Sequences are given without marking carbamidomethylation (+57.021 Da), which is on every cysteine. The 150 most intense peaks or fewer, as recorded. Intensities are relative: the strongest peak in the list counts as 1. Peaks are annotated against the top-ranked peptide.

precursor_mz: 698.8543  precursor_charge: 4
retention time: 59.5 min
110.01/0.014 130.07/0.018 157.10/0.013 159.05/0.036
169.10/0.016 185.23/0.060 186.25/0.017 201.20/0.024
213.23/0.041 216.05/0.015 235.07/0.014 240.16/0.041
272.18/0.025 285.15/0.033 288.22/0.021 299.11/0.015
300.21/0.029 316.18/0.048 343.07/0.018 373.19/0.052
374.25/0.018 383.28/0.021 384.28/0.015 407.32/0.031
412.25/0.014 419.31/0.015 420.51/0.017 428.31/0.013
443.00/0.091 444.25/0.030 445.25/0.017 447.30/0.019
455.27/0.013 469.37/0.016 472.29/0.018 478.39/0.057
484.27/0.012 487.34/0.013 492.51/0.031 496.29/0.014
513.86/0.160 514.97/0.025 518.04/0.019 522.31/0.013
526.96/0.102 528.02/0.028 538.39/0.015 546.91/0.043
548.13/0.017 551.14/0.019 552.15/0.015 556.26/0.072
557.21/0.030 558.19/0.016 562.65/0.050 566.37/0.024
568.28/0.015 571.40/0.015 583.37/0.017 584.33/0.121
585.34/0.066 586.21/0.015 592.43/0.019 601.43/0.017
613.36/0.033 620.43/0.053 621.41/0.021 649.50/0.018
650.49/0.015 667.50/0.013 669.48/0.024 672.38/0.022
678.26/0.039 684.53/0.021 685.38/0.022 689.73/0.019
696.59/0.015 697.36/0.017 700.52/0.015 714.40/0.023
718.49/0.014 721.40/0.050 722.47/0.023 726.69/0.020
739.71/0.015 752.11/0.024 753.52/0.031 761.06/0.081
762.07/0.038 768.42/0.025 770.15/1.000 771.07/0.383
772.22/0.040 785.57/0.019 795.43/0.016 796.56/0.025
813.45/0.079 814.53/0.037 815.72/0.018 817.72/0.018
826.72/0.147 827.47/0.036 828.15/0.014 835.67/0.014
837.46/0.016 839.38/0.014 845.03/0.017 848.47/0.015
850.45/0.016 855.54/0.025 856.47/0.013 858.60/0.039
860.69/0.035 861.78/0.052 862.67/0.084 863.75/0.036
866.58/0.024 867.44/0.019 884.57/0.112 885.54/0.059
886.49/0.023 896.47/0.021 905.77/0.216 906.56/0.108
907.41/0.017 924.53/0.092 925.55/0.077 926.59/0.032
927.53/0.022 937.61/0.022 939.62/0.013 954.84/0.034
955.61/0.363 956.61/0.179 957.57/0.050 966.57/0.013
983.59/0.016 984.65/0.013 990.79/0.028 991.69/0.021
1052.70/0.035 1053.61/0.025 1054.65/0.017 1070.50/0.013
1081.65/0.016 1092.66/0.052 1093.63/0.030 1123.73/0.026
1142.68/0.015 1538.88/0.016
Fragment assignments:
y3 +HAR: 383.28
y8: 858.60
y9 +P: 955.61
y10 +H: 1092.66
y14++: 770.15
y14+++: 513.86
y15++ +L: 826.72
y17++ +SA: 905.77
y19++ +AV: 990.79
b2 +VL: 213.23
b3 +S: 300.21
b6 +QGQ: 613.36
b7 +A: 684.53
b8 +E: 813.45
b9 +A: 884.57
b9++: 443.00
y5-NH3: 566.37
y7-H2O: 753.52
y9-H2O: 937.61
y14-H2O++: 761.06
b9-H2O: 866.58
b12-H2O: 1123.73
a2: 185.23
a3: 272.18
b8 iso1: 814.53
b9 iso1: 885.54
y9 iso1: 956.61
y10 iso1: 1093.63
Candidate: VLSQGQAEAVSALPSDFHPSTSSIHAR, probability 0.99
PTMs: none; Precursor error: -0.3 ppm; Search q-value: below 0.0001; Taxon: Toxoplasma gondii; Neutral mass: 2791.388 Da

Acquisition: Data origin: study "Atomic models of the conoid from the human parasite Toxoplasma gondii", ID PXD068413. The sample was sourced from Toxoplasma gondii. Cleaved with trypsin. These spectra were measured on Orbitrap Eclipse. Expect fragment mass errors of up to 0.5 m/z.